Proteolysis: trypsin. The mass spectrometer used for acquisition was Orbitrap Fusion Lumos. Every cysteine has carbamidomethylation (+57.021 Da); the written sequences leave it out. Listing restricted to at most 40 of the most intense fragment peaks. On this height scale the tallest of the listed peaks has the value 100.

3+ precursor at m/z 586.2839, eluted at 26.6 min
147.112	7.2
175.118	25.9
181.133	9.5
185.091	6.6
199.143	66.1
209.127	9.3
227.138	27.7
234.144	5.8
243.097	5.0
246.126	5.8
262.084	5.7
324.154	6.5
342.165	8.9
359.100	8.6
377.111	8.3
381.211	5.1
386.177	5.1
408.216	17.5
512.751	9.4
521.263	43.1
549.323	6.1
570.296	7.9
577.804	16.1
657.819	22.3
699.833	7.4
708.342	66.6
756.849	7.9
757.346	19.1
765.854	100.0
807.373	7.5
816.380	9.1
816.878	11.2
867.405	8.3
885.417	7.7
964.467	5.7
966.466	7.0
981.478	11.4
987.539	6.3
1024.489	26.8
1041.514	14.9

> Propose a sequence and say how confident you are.
[+26.0157]-VTDTCIPEHEAFRR, 0.85

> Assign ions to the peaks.
175.118 y1; 199.143 a2; 209.127 b2-H2O; 227.138 b2; 262.084 internal-TC; 324.154 b3-H2O; 342.165 b3; 359.100 internal-DTC-H2O; 377.111 internal-DTC; 408.216 y6++; 512.751 y8-NH3++; 521.263 y8++; 549.323 y4; 577.804 y9++; 657.819 y10++; 699.833 y11-NH3++; 708.342 y11++; 756.849 y12-H2O++; 757.346 y12-NH3++; 765.854 y12++; 807.373 y13-H2O++; 816.380 y13++; 816.878 y13++ 13C; 1024.489 y8-NH3; 1041.514 y8

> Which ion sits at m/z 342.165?
Ion: b3. m/z: 342.165. Corresponds to the first 3 residues (VTD), charge 1+.

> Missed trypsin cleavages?
Count: 1. Location: after R13.

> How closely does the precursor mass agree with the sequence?
Calc. m/z 586.2860, error -3.6 ppm.

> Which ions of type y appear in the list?
y1, y4, y6, y8, y9, y10, y11, y12 and y13.